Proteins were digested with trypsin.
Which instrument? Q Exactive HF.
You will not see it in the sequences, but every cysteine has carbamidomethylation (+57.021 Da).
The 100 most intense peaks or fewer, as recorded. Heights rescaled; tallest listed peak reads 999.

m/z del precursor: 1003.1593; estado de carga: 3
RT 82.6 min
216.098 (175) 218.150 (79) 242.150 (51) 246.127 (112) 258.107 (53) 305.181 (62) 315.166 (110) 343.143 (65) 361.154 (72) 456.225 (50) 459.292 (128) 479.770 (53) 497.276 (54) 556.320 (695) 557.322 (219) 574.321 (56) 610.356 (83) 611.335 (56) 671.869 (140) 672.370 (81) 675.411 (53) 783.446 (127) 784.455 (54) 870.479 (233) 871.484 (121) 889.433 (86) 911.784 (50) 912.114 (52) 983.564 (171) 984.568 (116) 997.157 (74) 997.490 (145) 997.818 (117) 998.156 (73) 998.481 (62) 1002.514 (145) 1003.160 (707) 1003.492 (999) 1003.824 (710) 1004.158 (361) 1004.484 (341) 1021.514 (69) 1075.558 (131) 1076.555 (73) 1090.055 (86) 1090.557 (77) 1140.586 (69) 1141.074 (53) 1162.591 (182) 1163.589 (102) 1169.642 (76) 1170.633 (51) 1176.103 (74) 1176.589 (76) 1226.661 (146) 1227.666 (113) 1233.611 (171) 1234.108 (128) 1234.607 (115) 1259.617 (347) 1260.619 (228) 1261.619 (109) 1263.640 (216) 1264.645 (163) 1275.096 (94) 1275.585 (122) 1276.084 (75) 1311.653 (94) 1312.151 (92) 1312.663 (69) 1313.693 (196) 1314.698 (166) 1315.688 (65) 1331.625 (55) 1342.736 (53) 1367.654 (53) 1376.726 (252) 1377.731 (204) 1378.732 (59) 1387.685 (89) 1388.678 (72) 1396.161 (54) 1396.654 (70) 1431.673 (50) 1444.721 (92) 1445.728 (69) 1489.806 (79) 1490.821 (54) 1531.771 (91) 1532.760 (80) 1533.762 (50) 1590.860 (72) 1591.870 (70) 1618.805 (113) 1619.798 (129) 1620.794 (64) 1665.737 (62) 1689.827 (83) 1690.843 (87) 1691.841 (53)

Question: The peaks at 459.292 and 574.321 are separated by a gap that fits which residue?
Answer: gap=115.029; residue=aspartate (D); residue mass=115.027

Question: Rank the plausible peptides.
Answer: AGEQGVDATHLQDEVDGIVDRIDDLQAK (very strong)

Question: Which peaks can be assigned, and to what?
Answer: y2 (218.150); b3 (258.107); y4 (459.292); y8^2 (479.770); y5 (574.321); y12^2 (671.869); y12^2 13C (672.370); p-H2O^3 (997.157); p-H2O^3 13C (997.490); p-H2O^3 13C2 (997.818); p-H2O^3 13C3 (998.156); p^3 (1003.160); p^3 13C (1003.492); p^3 13C2 (1003.824); p^3 13C3 (1004.158); y18^2 (1021.514); y19^2 (1090.055); y19^2 13C (1090.557); y20^2 (1140.586); y21^2 (1176.103); y22^2 (1233.611); y22^2 13C (1234.108); y22^2 13C2 (1234.607); b24^2 (1275.096); y24^2 (1311.653); y24^2 13C (1312.151); y24^2 13C2 (1312.663); b25^2 (1331.625); y12 (1342.736); y26-NH3^2 (1431.673); b16 (1665.737)
Probably mixed in: TALQTILTSGDLDTGLVSAK, charge 2, m/z 1002.55; its peaks: y3 (305.181); y11 (1075.558); y12 (1162.591); y13 (1263.640); y14 (1376.726); y15 (1489.806); y16 (1590.860)